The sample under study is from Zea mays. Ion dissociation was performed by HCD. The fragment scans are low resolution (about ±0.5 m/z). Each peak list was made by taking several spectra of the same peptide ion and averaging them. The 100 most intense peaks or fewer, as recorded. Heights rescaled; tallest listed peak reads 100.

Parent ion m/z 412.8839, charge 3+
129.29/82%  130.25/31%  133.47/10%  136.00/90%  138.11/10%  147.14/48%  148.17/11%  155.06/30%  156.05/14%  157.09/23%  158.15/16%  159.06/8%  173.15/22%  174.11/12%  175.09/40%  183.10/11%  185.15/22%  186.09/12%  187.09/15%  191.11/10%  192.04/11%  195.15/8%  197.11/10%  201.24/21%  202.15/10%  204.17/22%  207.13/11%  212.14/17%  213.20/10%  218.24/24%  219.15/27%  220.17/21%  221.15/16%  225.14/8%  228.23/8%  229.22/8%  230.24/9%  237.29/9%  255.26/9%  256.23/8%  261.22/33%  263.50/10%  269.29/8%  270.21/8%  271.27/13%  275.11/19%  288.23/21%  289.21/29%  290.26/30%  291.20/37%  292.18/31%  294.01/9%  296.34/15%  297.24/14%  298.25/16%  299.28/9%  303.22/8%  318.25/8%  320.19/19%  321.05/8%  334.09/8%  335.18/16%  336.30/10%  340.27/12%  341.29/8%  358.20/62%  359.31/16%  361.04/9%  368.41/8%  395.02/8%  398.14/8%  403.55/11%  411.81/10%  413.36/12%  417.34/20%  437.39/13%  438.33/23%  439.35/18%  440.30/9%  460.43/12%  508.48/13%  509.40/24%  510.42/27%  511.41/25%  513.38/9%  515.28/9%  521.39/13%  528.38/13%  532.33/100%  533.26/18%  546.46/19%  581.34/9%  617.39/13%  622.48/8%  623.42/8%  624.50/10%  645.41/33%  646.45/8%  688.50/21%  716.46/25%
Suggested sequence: RYPDLAYPGGK (almost certain)
Modifications: none
Theoretical neutral mass: 1235.6299 Da
Matched intensity: 34%
Cleavages seen: 9 of 10
Order not fixed by the main ion series: R1-Y2
Ions assigned:
129.29: a(1) or y(1)-18
136.00: imm. Y
147.14: y(1)
204.17: y(2)
261.22: y(3)
303.22: b(2)-17
320.19: b(2)
340.27: y(4)-18
358.20: y(4)
359.31: y(4)+i
417.34: b(3)
515.28: b(4)-17
521.39: y(5)
532.33: b(4)
533.26: b(4)+i
645.41: b(5)
646.45: b(5)+i
716.46: b(6)